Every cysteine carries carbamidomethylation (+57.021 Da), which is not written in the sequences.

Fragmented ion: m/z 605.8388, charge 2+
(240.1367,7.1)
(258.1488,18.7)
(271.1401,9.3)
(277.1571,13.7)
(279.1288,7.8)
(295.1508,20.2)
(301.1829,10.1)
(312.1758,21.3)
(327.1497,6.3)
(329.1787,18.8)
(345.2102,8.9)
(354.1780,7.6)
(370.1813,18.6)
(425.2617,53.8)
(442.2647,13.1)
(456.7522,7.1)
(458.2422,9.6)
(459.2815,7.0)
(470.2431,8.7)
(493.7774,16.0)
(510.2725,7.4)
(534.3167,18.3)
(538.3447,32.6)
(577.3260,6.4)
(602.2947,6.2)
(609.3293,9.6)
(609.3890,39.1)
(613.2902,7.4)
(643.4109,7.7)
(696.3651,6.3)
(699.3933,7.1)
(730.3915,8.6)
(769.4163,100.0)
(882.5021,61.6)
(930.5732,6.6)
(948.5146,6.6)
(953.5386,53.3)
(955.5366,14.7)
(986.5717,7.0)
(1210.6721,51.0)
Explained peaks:
m/z 312.1758: y2 +HR
m/z 425.2617: y3 +I
m/z 538.3447: y4 +I
m/z 609.3890: y5 +A
m/z 769.4163: y6 +C
m/z 882.5021: y7 +L
m/z 953.5386: y8 +A
m/z 258.1488: b3 +SGL
m/z 329.1787: b4 +A
m/z 442.2647: b5 +L
m/z 602.2947: b6 +C
m/z 295.1508: y2-NH3
m/z 240.1367: b3-H2O
m/z 1210.6721: parent
m/z 458.2422: int LALC
Proposed sequence: SGLALCAIIHR
Estimated confidence: 0.99
Not ruled out: n/a
Calculated monoisotopic mass: 1209.6652 Da | Explained intensity: 68% | Bond coverage: 7 of 10 | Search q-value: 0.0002

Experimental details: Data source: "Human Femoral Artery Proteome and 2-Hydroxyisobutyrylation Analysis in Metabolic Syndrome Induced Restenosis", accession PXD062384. Species of origin: Homo sapiens. Digested with trypsin. Data acquired on timsTOF Pro. Note that fragments of known charge are reported as if singly charged.